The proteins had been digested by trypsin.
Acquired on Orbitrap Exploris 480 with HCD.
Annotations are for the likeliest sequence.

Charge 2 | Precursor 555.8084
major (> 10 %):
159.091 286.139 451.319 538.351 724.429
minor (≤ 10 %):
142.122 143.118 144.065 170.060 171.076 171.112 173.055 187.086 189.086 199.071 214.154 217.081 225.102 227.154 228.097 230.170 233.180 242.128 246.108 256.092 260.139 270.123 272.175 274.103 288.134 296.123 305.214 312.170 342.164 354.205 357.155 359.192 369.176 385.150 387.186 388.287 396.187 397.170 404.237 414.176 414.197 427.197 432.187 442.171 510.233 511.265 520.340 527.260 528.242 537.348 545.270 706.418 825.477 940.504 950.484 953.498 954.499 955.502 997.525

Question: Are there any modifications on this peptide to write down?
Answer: Yes, modified as follows: a TMTpro tag on K7.

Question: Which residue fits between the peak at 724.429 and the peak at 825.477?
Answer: Measured gap 101.048 versus residue mass 101.048: a match to threonine (T).

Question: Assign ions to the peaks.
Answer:
a(2): 143.118
W immonium: 159.091
b(2): 171.112
internal-GD: 173.055
internal-DT-CO: 189.086
internal-DT-H2O: 199.071
internal-DT: 217.081
internal-GDT-H2O: 256.092
internal-TW-CO: 260.139
internal-TW-H2O: 270.123
internal-GDT: 274.103
b(3): 286.139
internal-TW: 288.134
tag ion: 305.214
a(4): 359.192
b(4)-H2O: 369.176
b(4): 387.186
y(4)-H2O 2+: 404.237
y(1): 451.319
y(2)-H2O: 520.340
y(2): 538.351
y(3)-H2O: 706.418
y(3): 724.429
y(4): 825.477
y(5): 940.504
y(6): 997.525

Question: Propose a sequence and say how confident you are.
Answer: IGDTWSK[+304.2071]
Certainty: confident, 99%

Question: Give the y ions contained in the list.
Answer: y1, y2, y3, y4, y5 and y6.

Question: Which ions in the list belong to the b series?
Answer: b2, b3 and b4.

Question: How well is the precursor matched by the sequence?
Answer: Using the theoretical m/z of 555.8094, one obtains an error of -1.7 ppm.